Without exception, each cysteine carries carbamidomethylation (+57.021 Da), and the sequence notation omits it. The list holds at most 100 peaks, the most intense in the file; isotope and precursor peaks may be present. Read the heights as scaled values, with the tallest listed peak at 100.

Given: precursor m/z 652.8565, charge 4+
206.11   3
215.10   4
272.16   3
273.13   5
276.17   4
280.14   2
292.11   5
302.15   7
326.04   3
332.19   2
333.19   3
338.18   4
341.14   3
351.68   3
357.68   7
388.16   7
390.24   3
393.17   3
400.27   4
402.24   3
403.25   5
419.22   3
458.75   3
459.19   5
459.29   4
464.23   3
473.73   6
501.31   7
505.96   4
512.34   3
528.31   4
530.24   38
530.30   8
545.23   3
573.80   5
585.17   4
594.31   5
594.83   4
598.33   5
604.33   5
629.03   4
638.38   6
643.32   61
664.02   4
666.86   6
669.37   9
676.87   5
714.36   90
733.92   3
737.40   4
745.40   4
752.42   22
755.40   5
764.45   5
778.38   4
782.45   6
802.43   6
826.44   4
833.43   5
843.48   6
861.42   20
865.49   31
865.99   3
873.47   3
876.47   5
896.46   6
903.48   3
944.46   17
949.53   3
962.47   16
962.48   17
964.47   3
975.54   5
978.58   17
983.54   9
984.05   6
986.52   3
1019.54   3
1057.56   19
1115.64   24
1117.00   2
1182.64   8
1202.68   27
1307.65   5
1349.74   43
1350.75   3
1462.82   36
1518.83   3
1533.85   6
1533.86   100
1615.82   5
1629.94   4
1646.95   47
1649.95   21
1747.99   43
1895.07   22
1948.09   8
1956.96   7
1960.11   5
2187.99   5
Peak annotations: a2 273.13, int SHL 338.18, b7++ 357.68, b3 388.16, int YSAA 393.17, y3 402.24, b4 459.19, y4 501.31, b5 530.24, b11++ 573.80, y5 638.38, b6 643.32, y11-NH3++ 666.86, b7 714.36, y6 752.42, a8 833.43, b8 861.42, y7 865.49, b9-H2O 944.46, b9 962.48, y8 978.58, b10-H2O 1057.56, y9 1115.64, y10 1202.68, y11 1349.74, y11 13C 1350.75, y12 1462.82, y13 1533.86, y14 1646.95, y15 1747.99, y16 1895.07, y17-H2O 1948.09
Peptide call: HYSAAIAFTLALFSHLINHVNIR
Match confidence: 99%
Other possibilities: -
Chemical formula: C122H186N34O30 | Organism: Mus musculus | Neutral mass: 2607.397 Da | Stretches of unproven order: H1-S3, N21-R23

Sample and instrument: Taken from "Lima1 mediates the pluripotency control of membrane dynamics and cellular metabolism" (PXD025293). The origin of the sample is Mus musculus. Experimental condition: treatment: proximity-dependent biotinylation of Lima1 interactors; extract: anti-biotin antibody enrichment of biotinylated peptides. The digest was prepared with trypsin. Acquired on timsTOF Pro. Processing: isotope clusters collapsed and converted to charge 1; other peaks left as measured.